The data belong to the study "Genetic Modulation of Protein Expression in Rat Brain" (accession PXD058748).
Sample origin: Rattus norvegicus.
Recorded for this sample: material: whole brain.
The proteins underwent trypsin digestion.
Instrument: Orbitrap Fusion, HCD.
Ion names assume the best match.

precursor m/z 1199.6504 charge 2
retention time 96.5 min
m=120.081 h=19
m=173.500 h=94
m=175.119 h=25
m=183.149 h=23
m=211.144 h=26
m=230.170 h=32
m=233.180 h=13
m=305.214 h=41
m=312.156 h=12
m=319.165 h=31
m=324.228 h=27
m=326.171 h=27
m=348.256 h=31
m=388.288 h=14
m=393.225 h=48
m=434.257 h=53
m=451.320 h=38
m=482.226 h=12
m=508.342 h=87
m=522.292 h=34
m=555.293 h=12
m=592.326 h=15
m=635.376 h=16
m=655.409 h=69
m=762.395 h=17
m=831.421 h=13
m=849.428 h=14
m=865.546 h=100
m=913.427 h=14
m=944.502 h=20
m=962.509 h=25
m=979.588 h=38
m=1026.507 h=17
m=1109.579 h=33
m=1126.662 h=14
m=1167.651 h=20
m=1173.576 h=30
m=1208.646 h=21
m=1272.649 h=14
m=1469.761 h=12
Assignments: 120.081: F immonium, 183.149: internal PI-CO, 211.144: internal PI, 305.214: cleaved tag, 434.257: b1, 451.320: y1, 508.342: y2, 592.326: b3, 655.409: y3, 762.395: b5-CH4SO, 849.428: b6-CH4SO, 865.546: y5, 913.427: b6, 962.509: b7-CH4SO, 979.588: y6, 1026.507: b7, 1109.579: b8-CH4SO, 1126.662: y7, 1167.651: parent-CH4SO++, 1173.576: b8, 1208.646: b9-CH4SO, 1272.649: b9, 1469.761: b11-CH4SO
Assignment: [TMTpro]-ETGM[Oxidation]SSLFVFNPIFGK[TMTpro], 0.99
Chemical formula: C99[13C]14H174N20[15N]4O30S | Calculated monoisotopic mass: 2397.2900 Da | Precursor error: -1.5 ppm | Taxon: Rattus norvegicus | Observed mass: 2397.286 Da | Stretches of unproven order: T2-G3, M4-S6, P12-I13